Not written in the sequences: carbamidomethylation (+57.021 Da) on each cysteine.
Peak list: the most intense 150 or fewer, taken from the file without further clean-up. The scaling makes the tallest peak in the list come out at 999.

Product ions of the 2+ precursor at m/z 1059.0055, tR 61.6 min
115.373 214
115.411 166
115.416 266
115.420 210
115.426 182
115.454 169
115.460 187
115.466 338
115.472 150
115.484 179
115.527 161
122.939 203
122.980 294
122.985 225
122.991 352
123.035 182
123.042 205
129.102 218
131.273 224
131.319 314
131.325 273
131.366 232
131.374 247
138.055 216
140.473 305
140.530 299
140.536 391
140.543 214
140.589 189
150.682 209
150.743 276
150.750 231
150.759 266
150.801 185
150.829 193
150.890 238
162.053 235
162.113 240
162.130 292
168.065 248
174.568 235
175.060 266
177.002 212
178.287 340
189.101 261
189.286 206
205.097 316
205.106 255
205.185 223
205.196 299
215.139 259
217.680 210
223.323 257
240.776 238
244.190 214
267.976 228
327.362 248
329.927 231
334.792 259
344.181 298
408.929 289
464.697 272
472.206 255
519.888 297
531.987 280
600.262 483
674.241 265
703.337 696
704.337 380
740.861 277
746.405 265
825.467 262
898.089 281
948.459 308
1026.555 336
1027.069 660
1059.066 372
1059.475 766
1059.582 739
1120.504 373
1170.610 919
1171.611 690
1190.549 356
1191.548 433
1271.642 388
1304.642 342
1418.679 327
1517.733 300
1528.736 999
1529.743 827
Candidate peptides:
1) TLEMNPCTPNNVEVLETR - 90%
Modifications: only the fixed ones
Elemental formula: C87H145N25O32S2
Precursor error: +1.7 ppm
Backbone bonds with an ion: 6 of 17
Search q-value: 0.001
From protein: Leukemia inhibitory factor receptor (LIFR, P42702)
Location: 897-914
Taxon: Homo sapiens
Explained peaks: 215.139 -> b2, 344.181 -> b3, 746.405 -> y6, 1170.610 -> y10, 1171.611 -> y10 iso1, 1271.642 -> y11, 1528.736 -> y13, 1529.743 -> y13 iso1

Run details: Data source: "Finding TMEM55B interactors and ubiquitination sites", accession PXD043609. Origin (species): Homo sapiens. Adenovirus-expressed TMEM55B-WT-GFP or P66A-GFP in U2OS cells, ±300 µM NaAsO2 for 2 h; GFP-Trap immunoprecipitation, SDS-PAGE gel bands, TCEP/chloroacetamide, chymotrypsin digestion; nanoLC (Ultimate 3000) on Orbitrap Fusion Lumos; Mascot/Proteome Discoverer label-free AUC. The sample: strain: U2OS; material: cells; genotype: overexpression of TMEM55B-GFP; extract: GFP immunoprecipitation, gel bands. Setup: Orbitrap Fusion Lumos, HCD.